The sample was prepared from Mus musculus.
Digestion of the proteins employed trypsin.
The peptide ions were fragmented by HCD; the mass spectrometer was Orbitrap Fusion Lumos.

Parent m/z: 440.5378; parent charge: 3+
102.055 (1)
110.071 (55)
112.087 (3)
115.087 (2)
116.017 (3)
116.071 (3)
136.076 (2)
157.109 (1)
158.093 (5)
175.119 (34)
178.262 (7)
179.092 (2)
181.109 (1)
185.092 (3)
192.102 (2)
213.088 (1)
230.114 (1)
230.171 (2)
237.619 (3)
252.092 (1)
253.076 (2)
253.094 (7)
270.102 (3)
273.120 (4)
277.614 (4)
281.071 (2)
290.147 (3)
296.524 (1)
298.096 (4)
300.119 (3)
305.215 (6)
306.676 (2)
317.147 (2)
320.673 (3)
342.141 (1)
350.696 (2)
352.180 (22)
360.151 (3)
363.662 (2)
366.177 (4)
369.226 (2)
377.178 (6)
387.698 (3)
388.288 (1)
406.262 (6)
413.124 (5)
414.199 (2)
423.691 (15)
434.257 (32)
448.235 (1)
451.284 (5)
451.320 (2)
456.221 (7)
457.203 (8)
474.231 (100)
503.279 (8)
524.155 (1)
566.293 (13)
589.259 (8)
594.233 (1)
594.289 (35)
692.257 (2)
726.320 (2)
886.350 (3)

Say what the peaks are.
175.119 -> y1 | 290.147 -> y2 | 377.178 -> y3 | 474.231 -> y4 | 237.619 -> y4++ | 589.259 -> y5 | 726.320 -> y6 | 363.662 -> y6++ | 886.350 -> y7 | 434.257 -> b1 | 594.289 -> b2 | 366.177 -> b3++ | 423.691 -> b4++ | 157.109 -> y1-H2O | 158.093 -> y1-NH3 | 273.120 -> y2-NH3 | 360.151 -> y3-NH3 | 456.221 -> y4-H2O | 457.203 -> y4-NH3 | 406.262 -> a1 | 566.293 -> a2 | 185.092 -> internal PS | 213.088 -> internal DP | 253.094 -> internal HD | 270.102 -> internal C(cam)H-CO | 298.096 -> internal C(cam)H | 300.119 -> internal DPS | 413.124 -> internal C(cam)HD | 102.055 -> E immonium | 110.071 -> H immonium | 112.087 -> R-NH3 immonium | 305.215 -> tag ion

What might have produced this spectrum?
(tmtpro)-EC(cam)HDPSDR
ID confidence: 99%
Alternatives: nothing close

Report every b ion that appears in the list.
b1, b2, b3 and b4.

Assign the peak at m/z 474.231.
At m/z 474.231: y4, corresponding to the last 4 residues (PSDR), charge 1+.